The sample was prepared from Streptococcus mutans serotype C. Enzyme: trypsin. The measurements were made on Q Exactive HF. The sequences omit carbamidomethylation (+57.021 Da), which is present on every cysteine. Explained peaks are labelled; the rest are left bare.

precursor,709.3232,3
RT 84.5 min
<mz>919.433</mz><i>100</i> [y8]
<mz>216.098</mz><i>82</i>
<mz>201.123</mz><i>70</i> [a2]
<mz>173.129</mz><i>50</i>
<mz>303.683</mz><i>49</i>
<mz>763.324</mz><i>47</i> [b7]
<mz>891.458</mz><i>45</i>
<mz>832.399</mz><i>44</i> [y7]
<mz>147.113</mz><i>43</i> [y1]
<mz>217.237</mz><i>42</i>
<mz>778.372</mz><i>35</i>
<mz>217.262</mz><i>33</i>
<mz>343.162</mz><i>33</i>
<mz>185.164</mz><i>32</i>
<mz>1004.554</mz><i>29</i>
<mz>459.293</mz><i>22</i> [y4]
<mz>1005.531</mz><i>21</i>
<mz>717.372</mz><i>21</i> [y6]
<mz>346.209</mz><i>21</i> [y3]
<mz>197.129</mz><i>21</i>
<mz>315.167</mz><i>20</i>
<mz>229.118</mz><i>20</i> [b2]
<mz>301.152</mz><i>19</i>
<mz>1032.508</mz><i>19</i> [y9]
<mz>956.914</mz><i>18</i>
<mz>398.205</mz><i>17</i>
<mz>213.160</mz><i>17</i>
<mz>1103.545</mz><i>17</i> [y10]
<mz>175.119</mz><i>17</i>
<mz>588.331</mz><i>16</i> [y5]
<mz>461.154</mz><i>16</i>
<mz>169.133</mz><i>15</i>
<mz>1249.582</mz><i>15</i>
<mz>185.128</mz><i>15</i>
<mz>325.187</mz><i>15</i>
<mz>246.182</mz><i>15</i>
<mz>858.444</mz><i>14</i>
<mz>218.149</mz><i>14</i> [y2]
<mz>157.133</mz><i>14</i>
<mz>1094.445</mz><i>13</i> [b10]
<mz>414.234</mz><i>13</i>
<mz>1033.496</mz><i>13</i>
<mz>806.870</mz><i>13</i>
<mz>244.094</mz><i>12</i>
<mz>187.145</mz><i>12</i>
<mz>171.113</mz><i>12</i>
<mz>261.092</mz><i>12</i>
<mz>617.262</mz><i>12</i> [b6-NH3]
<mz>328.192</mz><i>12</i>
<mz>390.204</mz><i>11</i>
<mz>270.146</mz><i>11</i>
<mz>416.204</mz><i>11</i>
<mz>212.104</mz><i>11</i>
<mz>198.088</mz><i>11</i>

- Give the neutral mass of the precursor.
  The value is 2124.948 Da, the product of (m/z − 1.00728) and 3.

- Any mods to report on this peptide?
  Negative.

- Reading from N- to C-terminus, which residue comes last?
  That is lysine (K).

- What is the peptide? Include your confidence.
  VEGYANEMEALSDEELQAK
Posterior probability: 99%